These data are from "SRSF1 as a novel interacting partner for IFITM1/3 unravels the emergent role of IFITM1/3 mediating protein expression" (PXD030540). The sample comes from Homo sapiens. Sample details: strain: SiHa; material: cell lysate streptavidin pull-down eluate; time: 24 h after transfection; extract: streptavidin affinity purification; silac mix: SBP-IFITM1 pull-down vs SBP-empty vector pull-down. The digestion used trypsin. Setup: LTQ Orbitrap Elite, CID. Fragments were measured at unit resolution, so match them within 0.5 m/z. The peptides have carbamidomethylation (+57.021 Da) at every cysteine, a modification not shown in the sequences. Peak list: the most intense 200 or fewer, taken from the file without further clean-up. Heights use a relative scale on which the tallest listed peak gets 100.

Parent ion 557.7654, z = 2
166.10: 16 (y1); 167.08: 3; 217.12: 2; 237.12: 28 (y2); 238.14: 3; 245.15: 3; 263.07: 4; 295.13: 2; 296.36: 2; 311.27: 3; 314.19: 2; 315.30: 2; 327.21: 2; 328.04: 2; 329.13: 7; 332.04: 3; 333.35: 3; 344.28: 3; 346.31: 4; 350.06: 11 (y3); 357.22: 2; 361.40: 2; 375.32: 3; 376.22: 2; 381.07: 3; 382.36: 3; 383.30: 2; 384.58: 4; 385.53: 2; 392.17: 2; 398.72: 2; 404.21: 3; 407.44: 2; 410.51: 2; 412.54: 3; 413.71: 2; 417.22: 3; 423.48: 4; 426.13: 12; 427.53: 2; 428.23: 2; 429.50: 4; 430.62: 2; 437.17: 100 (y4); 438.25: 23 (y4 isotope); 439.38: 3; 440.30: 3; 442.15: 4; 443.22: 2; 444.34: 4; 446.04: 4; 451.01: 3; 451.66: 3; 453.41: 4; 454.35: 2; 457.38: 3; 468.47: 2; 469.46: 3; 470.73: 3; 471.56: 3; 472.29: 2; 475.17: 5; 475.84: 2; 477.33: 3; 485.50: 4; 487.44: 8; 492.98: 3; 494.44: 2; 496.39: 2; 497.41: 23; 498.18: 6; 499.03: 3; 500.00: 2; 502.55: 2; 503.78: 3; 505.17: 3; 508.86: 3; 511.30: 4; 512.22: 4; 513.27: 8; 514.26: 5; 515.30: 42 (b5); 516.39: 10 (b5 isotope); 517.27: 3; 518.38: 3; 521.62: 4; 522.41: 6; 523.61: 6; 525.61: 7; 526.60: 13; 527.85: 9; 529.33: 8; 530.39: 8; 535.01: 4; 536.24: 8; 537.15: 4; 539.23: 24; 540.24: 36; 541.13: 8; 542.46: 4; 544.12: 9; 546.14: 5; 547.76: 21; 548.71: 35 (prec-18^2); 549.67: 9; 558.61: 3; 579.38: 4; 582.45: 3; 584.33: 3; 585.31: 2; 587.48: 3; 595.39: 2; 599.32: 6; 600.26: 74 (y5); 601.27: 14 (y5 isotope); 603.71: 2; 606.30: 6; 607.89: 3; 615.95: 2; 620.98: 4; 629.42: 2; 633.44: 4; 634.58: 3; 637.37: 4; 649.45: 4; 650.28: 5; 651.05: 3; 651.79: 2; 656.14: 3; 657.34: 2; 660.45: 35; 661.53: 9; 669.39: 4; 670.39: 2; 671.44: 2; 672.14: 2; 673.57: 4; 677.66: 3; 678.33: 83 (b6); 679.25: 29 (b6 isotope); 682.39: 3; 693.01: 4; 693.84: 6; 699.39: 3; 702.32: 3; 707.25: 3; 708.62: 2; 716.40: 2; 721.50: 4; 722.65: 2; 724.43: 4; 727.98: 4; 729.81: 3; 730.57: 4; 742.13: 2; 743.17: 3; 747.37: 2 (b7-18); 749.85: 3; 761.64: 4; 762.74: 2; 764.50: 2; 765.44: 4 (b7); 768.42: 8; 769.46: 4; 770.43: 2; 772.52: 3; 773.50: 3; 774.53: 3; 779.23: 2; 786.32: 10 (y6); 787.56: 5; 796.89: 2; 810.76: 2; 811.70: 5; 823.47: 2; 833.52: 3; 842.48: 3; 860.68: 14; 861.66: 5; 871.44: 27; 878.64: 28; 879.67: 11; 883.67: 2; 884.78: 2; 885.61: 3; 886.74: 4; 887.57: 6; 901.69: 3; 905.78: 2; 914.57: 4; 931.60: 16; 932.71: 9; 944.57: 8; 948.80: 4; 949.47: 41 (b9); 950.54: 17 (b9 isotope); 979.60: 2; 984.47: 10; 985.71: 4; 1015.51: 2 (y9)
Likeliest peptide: VAGTWYSLAM(ox) [0.99]
Modified residues: oxidation on M10
Elemental formula: C51H75N11O15S
Calculated monoisotopic mass: 1113.5165 Da
Precursor error: -0.2 ppm
Backbone bonds with an ion: 7 of 9
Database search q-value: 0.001
Protein: Beta-lactoglobulin (LGB, P02754)
Residues: 31-40
Protein's organism: Bos taurus
Measured neutral mass: 1113.516 Da
Peptide ends: one end was not made by the enzyme